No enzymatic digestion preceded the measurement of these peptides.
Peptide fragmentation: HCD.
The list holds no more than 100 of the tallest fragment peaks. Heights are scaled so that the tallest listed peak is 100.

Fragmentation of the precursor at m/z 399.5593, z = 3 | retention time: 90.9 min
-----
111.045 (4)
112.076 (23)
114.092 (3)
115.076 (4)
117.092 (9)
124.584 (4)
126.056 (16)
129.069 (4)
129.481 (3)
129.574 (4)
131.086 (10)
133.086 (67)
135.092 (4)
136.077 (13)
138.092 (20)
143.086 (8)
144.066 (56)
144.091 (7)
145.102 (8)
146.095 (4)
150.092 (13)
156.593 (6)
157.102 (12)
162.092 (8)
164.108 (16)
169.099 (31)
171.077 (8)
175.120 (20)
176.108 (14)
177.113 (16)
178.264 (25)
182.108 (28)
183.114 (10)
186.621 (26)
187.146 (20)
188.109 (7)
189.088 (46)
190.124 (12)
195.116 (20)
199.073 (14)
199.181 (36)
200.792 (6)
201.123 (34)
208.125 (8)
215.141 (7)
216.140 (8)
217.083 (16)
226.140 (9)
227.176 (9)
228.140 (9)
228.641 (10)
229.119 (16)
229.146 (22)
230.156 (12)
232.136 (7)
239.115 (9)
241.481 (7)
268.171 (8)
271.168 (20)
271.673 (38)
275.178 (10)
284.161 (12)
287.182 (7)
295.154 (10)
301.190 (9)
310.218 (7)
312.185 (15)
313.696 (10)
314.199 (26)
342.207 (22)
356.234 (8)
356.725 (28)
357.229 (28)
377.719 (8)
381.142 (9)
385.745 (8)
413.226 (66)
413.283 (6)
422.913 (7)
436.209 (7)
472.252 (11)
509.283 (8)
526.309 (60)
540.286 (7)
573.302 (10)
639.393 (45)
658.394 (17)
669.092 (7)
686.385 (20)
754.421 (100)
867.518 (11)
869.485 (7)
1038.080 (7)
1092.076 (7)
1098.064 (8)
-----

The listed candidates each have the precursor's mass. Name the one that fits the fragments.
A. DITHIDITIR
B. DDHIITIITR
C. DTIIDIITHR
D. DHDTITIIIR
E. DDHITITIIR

The answer is C.

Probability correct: 99%
Fragment annotation:
y6: 754.42
y3: 413.23
y4: 526.31
a2: 189.09
y5: 639.39
y1: 175.12
b2: 217.08
b2-18: 199.07
y7: 867.52
y2-17: 295.15
y6^2+: 377.72
y4-17: 509.28
y2^2+: 156.59